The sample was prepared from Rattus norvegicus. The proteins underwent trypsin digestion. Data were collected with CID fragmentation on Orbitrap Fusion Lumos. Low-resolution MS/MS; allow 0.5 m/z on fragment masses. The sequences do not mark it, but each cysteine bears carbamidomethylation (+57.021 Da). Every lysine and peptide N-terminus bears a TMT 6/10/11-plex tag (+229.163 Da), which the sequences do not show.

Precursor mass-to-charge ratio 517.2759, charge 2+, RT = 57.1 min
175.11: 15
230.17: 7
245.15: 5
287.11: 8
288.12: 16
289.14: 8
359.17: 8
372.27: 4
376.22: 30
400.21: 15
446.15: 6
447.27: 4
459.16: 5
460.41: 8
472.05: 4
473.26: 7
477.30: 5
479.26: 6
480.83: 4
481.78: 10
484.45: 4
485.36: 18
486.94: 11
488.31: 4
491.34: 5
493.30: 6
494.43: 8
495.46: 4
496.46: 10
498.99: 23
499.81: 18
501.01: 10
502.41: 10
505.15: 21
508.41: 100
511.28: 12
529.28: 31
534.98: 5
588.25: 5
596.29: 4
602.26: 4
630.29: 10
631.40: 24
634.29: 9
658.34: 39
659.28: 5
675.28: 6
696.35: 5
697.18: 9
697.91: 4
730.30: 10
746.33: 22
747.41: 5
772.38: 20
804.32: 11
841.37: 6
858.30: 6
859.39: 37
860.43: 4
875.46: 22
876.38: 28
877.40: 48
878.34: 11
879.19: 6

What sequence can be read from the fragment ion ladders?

Precursor: m/z 517.2759; charge: 2+; neutral mass: 1032.537 Da.

The y series goes from the C-terminus, and its starting value is water plus a proton (19.018):
y1 175.11: +156.09 = R
y3 376.22: +201.11 = a gap (could be N + S, in either order)
y4 505.15: +128.93 = E
y5 634.29: +129.14 = E
The gap from the last y ion to the whole peptide (MH+) is 399.25, which corresponds to a gap (could be A + V, or G + L/I, after taking off the terminal +229.16, in either order)

b fragments, read from the N-terminus, starting with one proton (1.007):
b1 287.11: +286.10 = G with the terminal +229.16
b2 400.21: +113.10 = L/I
b3 529.28: +129.07 = E
b4 658.34: +129.06 = E
b5 772.38: +114.04 = N
b6 859.39: +87.01 = S
Last b ion to whole peptide (MH+, less water): 156.14 = R

The matched sequence, GIEENSR, has a theoretical mass of 1032.540 Da. The masses do not tell L from I, so that choice is not read from the ladders.

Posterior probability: 0.99
Interpreted peaks: 508.41 -> prec-H2O²⁺, 658.34 -> b4, 859.39 -> b6, 529.28 -> b3, 376.22 -> y3, 505.15 -> y4, 772.38 -> b5, 400.21 -> b2, 175.11 -> y1, 511.28 -> b3-H2O, 630.29 -> a4, 730.30 -> y6-NH3, 634.29 -> y5, 287.11 -> b1, 359.17 -> y3-NH3, 841.37 -> b6-H2O, 659.28 -> b4 13C, 245.15 -> y2-NH3, 372.27 -> a2, 860.43 -> b6 13C